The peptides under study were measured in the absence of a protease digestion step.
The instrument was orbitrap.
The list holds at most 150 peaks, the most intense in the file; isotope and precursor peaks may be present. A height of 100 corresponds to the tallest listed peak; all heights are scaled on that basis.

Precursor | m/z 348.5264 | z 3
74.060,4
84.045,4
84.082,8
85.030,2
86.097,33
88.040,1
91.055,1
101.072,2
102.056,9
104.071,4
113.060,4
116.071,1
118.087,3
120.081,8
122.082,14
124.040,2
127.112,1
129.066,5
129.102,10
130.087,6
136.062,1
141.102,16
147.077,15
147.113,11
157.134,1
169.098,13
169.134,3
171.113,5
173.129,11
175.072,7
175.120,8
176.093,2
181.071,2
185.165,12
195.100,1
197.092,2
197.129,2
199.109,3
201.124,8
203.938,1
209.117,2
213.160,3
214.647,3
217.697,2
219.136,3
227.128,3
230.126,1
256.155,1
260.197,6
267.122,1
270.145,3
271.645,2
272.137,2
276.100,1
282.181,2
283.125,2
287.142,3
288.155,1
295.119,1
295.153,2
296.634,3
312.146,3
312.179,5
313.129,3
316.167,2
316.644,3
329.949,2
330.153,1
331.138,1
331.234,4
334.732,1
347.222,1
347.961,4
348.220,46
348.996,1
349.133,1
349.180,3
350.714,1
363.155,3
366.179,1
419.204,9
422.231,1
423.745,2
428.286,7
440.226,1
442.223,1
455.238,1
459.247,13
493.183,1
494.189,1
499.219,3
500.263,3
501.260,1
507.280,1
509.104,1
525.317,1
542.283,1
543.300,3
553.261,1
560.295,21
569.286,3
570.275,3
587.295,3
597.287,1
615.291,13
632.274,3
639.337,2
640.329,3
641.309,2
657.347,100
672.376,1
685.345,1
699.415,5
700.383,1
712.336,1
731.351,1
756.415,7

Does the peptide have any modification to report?
No, nothing to report.

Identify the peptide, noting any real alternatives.
1. SSIVPTFHR 99%

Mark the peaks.
175.120 y1+, 312.179 y2+, 459.247 y3+, 230.126 y3++, 560.295 y4+, 657.347 y5+, 756.415 y6+, 175.072 b2+, 288.155 b3+, 295.153 y2-NH3+, 442.223 y3-NH3+, 542.283 y4-H2O+, 271.645 y4-H2O++, 272.137 y4-NH3++, 639.337 y5-H2O+, 270.145 b3-H2O+, 147.077 a2+, 169.134 internal-VP-CO, 171.113 internal-PT-CO, 173.129 internal-SI-CO, 185.165 internal-IV-CO, 197.129 internal-VP, 199.109 internal-PT, 201.124 internal-SI, 213.160 internal-IV, 74.060 imm T, 86.097 imm L/I, 120.081 imm F

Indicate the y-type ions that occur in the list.
y1, y2, y3, y4, y5 and y6.

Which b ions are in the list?
b2 and b3.

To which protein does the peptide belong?
Calmodulin-binding transcription activator 2 (CAMTA2, O94983), residues 122 to 130.